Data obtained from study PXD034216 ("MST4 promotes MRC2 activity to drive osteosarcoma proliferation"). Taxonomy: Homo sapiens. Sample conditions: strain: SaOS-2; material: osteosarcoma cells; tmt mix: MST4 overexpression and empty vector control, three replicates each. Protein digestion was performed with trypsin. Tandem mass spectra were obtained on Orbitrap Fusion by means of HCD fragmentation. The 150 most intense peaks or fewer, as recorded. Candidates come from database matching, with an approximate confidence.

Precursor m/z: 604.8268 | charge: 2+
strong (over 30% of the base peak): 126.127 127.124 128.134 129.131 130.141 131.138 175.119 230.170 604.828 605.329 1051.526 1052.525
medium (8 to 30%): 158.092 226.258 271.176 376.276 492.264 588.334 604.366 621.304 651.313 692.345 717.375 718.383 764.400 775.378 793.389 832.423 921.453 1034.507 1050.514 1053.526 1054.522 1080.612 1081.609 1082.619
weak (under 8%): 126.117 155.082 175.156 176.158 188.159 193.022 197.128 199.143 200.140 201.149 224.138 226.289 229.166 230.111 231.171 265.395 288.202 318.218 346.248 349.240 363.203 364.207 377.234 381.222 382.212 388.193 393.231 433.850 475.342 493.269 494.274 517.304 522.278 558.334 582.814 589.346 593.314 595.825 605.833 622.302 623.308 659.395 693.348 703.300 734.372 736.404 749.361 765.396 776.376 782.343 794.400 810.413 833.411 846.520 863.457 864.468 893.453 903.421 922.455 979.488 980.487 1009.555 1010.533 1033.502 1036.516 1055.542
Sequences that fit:
1. (tmt)-FDEATQLR, probability 99%
Modified residues: a TMT 6/10/11-plex tag on the N-terminus; Formula: C50[13C]4H86N13[15N]O17; Precursor mass error: -0.8 ppm; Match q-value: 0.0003; Protein: ATP-dependent 6-phosphofructokinase, liver type (PFKL, P17858); Species: Homo sapiens; Stretches of unproven order: none
Peak annotations: 175.119 y1+; 288.202 y2+; 517.304 y4+; 588.334 y5+; 717.375 y6+; 832.423 y7+; 377.234 b1+; 492.264 b2+; 621.304 b3+; 692.345 b4+; 793.389 b5+; 921.453 b6+; 158.092 y1-NH3+; 271.176 y2-NH3+; 775.378 b5-H2O+; 903.421 b6-H2O+; 349.240 a1+; 593.314 a3+; 765.396 a5+; 893.453 a6+; 595.825 parent-H2O++; 604.828 parent++; 230.170 intact tag; 126.117 reporter; 126.127 reporter; 127.124 reporter; 128.134 reporter; 129.131 reporter; 130.141 reporter; 131.138 reporter; 231.171 intact tag isotope; 493.269 b2+ isotope; 605.329 parent++ isotope; 605.833 parent++ 2nd isotope; 622.302 b3+ isotope; 623.308 b3+ 2nd isotope; 693.348 b4+ isotope; 718.383 y6+ isotope; 776.376 b5-H2O+ isotope; 922.455 b6+ isotope